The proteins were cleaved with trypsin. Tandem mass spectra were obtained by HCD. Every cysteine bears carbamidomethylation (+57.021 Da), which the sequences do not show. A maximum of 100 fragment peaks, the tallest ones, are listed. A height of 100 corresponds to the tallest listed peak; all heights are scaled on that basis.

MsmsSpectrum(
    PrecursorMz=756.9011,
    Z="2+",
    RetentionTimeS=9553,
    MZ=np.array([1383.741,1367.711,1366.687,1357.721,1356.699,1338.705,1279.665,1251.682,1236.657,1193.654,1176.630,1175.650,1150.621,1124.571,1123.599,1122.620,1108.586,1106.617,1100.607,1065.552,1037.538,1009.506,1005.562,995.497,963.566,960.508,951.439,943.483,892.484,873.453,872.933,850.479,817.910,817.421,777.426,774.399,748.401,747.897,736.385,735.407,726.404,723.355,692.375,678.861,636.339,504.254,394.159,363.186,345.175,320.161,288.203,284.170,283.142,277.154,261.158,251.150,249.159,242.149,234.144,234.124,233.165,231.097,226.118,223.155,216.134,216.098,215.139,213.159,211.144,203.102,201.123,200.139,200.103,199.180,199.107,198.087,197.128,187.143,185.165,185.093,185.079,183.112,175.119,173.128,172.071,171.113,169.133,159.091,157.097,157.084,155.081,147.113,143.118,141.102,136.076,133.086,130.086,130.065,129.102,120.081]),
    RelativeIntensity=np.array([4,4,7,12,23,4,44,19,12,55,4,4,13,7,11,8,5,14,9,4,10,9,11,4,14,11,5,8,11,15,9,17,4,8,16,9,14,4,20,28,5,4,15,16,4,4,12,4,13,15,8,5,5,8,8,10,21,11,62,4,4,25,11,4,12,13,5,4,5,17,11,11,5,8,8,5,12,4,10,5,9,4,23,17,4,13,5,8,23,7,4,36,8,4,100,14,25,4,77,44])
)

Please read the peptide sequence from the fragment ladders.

Precursor m/z 756.9011 at 2+ works out to 1511.788 Da neutral mass.

The y ladder begins at 19.018 (water plus a proton) and is read from the C-terminus:
y1 147.113: +128.095 = K
y2 234.144: +87.031 = S
y3 363.186: +129.042 = E
y 736.385: +373.199 = a gap (residues unknown)
y 892.484: +156.099 = R
y 1005.562: +113.078 = L/I
y 1106.617: +101.055 = T
y 1193.654: +87.037 = S
y 1356.699: +163.045 = Y
MH+ exceeds the last y ion by 156.10, corresponding to a mass that would fit R, or G + V

b series | from N-terminus | start H+ (1.007):
b 157.097: +156.090 = a mass that would fit R, or G + V
b 320.161: +163.064 = Y
b 777.426: +457.265 = a gap (residues unknown)
b 1037.538: +260.112 = a mass that would fit L/I + M(+15.99), or P + Y
b 1150.621: +113.083 = L/I
b 1279.665: +129.044 = E
b 1366.687: +87.022 = S
Last b ion to whole peptide (MH+, less water): 128.10 = K

Partial sequence: (156.090 Da)YSTLR(260.112 Da)LESK. I and L are not distinguished.

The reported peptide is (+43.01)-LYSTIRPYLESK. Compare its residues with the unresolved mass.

(+43.01)-L weighs 156.090, for the gap of 156.090.
PY weighs 260.116, for the gap of 260.112.
The whole peptide comes to 1511.798 Da, against 1511.788 measured.

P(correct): 99%
Peak annotations: 147.11 [y1]; 234.14 [y2]; 363.19 [y3]; 736.39 [y6]; 892.48 [y7]; 1005.56 [y8]; 1106.62 [y9]; 1193.65 [y10]; 1356.70 [y11]; 678.86 [y11 2+]; 157.10 [b1]; 320.16 [b2]; 777.43 [b6]; 1037.54 [b8]; 1150.62 [b9]; 1279.67 [b10]; 1366.69 [b11]; 130.09 [y1-NH3]; 216.13 [y2-H2O]; 345.18 [y3-H2O]; 1175.65 [y10-H2O]; 1176.63 [y10-NH3]; 1338.71 [y11-H2O]; 129.10 [a1]; 1122.62 [a9]; 747.90 [p-H2O 2+]; 187.14 [internal-TI-CO]; 197.13 [internal-TI-H2O]; 215.14 [internal-TI]; 249.16 [internal-YL-CO]; 277.15 [internal-YL]; 136.08 [imm(Y)]